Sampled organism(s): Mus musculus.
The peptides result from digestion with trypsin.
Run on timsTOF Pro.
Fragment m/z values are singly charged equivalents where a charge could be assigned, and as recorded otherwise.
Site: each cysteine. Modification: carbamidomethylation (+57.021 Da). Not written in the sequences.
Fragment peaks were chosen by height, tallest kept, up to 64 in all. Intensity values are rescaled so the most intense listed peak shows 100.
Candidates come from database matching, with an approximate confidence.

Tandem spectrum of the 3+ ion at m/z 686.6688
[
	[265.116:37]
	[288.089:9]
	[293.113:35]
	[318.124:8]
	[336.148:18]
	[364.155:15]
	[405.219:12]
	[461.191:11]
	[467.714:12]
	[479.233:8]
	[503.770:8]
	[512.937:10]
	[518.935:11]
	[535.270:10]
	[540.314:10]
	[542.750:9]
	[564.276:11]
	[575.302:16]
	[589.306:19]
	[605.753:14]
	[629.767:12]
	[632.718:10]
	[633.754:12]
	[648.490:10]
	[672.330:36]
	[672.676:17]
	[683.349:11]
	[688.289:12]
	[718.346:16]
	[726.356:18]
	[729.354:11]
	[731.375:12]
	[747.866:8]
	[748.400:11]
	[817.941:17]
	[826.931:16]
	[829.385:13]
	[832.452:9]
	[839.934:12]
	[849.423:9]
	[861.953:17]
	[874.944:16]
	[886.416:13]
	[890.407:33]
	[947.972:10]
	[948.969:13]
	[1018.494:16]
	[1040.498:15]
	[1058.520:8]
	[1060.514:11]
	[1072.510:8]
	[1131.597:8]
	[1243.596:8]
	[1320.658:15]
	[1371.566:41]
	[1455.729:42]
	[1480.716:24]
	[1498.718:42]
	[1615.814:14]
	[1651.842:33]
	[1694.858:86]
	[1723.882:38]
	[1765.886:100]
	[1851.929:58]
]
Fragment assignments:
718.346 y6
1018.494 y8 +K(+43.01)E
1131.597 y9 +I
1498.718 y12 +HTE
1694.858 y14 +PV
1765.886 y15 +A
947.972 y16(2+) +E
293.113 b2 +YE
364.155 b3 +A
1040.498 b9
540.314 y5-H2O
829.385 y7-H2O
1243.596 y10-NH3
672.330 y11-H2O(2+)
1480.716 y12-H2O
874.944 y15-NH3(2+)
265.116 a2
564.276 internal PVHTE
Plausible peptides: {"YEAPVHTEIK(+43.01)ECEGKPK": 0.60, "YEAPVHTEIKECEGK(+43.01)PK": 0.10, "anything else": 0.30}